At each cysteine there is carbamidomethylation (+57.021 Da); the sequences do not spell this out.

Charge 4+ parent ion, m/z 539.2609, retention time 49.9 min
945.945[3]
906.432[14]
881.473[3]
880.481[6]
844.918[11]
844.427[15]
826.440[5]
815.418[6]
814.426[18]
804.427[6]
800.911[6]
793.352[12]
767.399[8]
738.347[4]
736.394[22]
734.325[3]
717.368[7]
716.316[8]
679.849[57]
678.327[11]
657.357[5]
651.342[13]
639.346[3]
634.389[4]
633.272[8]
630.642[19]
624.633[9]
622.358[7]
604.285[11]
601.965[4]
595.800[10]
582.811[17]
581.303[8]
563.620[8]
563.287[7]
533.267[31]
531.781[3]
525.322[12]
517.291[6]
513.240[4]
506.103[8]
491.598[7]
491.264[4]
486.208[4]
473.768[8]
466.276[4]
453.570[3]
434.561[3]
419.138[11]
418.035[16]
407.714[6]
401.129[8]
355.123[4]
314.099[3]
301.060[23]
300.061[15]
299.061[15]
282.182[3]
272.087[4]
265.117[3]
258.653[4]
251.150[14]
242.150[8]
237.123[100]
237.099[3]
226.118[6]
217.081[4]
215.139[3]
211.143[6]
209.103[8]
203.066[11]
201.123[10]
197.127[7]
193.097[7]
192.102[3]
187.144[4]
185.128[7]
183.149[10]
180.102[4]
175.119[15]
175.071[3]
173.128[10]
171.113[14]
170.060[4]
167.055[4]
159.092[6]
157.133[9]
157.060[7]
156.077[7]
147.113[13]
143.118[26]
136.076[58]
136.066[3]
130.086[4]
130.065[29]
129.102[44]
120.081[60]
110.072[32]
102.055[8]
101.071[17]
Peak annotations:
a2	237.12
Imm-Y	136.08
y12^2+	679.85
Imm-H	110.07
y13^2+	736.39
y17^3+	630.64
Imm-Q	101.07
y10^2+	582.81
y15^2+	844.43
y1	175.12
y11^2+	651.34
int. SDSE	419.14
Imm-E	102.06
y15^3+ isotope	563.62
y15^3+	563.29
y14^2+	800.91
y4^2+	258.65
y13^3+	491.26
b2	265.12
y11^3+	434.56
y12^3+	453.57
Likeliest peptide: TYSDSELGHVGSYLQ[Deamidated]GQRR
ID confidence: likely
Alternative assignments: TYSDSELGHVGSYLQGQ[Deamidated]RR [long shot]
The doubt is over which residue is modified.
From protein: Inactive serine protease 54 (PRSS54, Q6PEW0); Organism: Homo sapiens; Observed mass: 2153.014 Da

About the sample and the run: The sample originates from Homo sapiens. Sample details: material: ejaculated spermatozoa. Enzyme used for proteolysis: trypsin. MS/MS fragmentation: HCD.